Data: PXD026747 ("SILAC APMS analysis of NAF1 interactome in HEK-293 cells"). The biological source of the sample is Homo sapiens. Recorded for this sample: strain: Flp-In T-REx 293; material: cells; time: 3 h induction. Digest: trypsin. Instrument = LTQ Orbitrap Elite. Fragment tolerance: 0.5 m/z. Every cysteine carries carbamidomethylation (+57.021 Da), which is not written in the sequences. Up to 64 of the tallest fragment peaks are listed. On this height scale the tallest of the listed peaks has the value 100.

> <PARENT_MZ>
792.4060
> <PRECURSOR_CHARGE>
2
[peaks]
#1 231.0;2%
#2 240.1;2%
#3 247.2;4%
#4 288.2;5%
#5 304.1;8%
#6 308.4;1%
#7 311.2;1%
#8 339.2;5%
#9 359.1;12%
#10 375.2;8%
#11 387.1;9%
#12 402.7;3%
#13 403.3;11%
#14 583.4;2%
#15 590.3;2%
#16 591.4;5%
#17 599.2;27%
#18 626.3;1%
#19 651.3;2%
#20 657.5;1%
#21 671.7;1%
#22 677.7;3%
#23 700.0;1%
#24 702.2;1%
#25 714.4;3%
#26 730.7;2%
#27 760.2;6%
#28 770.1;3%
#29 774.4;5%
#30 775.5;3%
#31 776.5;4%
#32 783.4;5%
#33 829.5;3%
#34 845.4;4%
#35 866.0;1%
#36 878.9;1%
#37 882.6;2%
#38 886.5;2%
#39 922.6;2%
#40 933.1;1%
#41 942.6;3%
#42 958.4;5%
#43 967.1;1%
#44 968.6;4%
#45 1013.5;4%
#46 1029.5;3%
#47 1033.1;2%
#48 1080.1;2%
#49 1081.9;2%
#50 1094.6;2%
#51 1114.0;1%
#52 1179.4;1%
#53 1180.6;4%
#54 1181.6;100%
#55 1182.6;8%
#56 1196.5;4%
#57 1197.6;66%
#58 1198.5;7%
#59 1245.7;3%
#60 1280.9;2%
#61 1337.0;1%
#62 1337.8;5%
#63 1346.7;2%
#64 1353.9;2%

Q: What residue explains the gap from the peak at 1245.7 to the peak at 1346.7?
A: The observed gap, 101.0, agrees with the residue mass of threonine (T), 101.0.

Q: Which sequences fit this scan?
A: MVGVPAALDM[Oxidation]MLTGR[Label:13C(6)] (highly likely) or MVGVPAALDMM[Oxidation]LTGR[Label:13C(6)] (less likely)
Positional isomers that this scan does not fully resolve.

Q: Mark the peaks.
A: 231.0 b_2 | 288.2 b_3 | 339.2 y_3 | 359.1 a_4 | 387.1 b_4 | 583.4 y_5 | 599.2 y_11(2+) | 626.3 b_7 | 783.4 parent-H2O(2+) | 845.4 y_7 | 958.4 y_8 | 1029.5 y_9 | 1180.6 y_11-NH3 | 1197.6 y_11 | 1198.5 y_11+i | 1245.7 b_12 | 1346.7 b_13

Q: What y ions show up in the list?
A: y3, y5, y7, y8, y9 and y11.